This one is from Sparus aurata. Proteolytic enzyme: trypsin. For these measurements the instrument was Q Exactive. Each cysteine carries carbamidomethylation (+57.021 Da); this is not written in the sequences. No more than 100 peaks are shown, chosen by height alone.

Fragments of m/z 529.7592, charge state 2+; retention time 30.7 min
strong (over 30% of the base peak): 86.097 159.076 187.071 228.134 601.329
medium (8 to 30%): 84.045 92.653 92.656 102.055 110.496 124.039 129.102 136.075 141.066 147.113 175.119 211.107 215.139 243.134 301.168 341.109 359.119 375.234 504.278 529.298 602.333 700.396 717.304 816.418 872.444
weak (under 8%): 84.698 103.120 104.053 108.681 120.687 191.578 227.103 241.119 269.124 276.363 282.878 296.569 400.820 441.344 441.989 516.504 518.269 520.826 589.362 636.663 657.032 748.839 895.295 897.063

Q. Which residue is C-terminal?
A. Arginine, R.

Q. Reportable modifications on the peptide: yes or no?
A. No reportable modification.

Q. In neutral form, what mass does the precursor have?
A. Evaluating 2 × (m/z − 1.00728) gives 1057.504 Da.

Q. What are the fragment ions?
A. y5 at 601.33; immonium L/I at 86.10; b2 at 187.07; a2 at 159.08; y6 at 700.40; b4 at 359.12; y8 at 872.44; y3 at 375.23; y1 at 175.12; immonium E at 102.06; y5++ at 301.17; immonium E-H2O at 84.05; y5 M+1 at 602.33; y4 at 504.28; b4-H2O at 341.11; int(PE) at 227.10

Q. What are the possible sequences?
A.
#1 GEGDVPESIR (confidence 99%)

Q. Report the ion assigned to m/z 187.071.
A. The signal at m/z 187.071 is annotated b2: the first 2 residues (GE), charge 1+.

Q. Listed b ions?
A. b2 and b4.

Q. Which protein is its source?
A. UDP-glucose 4-epimerase (GALE, A0A671YU19), residues 41 to 50.

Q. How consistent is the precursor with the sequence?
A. The error is -0.1 ppm relative to the theoretical m/z of 529.7593.